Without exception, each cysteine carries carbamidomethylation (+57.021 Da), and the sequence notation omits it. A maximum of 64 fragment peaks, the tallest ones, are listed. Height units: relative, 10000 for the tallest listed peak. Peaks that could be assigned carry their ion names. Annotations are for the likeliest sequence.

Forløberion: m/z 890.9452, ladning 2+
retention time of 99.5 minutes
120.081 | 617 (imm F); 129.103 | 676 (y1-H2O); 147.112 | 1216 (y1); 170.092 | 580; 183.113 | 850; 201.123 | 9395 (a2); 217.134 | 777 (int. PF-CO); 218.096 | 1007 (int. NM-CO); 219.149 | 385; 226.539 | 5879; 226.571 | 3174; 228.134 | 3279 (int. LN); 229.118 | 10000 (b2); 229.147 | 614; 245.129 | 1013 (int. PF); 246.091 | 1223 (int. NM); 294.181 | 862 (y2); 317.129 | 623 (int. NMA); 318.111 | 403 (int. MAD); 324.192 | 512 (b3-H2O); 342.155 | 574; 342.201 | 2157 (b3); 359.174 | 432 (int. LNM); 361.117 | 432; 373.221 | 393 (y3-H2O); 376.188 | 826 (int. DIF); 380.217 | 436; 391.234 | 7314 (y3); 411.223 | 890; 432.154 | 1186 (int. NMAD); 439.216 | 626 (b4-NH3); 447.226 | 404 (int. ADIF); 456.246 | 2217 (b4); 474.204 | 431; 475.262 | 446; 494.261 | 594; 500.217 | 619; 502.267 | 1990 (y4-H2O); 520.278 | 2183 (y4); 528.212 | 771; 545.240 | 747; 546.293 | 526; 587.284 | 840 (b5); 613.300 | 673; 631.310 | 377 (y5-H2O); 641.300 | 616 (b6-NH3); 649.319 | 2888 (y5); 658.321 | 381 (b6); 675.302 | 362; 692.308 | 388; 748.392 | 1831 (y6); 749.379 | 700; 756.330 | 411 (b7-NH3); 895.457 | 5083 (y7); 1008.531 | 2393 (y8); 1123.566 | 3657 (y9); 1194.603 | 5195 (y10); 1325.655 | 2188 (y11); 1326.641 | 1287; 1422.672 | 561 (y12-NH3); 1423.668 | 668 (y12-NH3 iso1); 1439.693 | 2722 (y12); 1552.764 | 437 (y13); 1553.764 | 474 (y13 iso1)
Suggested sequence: DLLNMADIFVEEPFK (very high)
Mods: none
Elemental formula: C82H125N17O25S
Calculated mass: 1779.8753 Da
Mass error: +0.3 ppm
Share of listed intensity explained: 79%
Cleavages seen: 13 of 14
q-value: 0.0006
Neutral mass: 1779.876 Da
Order not fixed by the main ion series: D1-L2

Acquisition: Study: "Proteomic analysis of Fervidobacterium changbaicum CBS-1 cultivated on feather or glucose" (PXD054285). Sample: Fervidobacterium changbaicum. Comparative shotgun proteomics of the thermophilic bacterium Fervidobacterium changbaicum CBS-1 grown anaerobically on chicken feather or glucose as sole carbon source. Cellular proteome and exoproteome were analysed to find enzymes involved in feather keratin degradation. Conditions of this sample: strain: CBS-1; genome: CP026721. Proteolysis: trypsin. MS instrument: Orbitrap Exploris 480.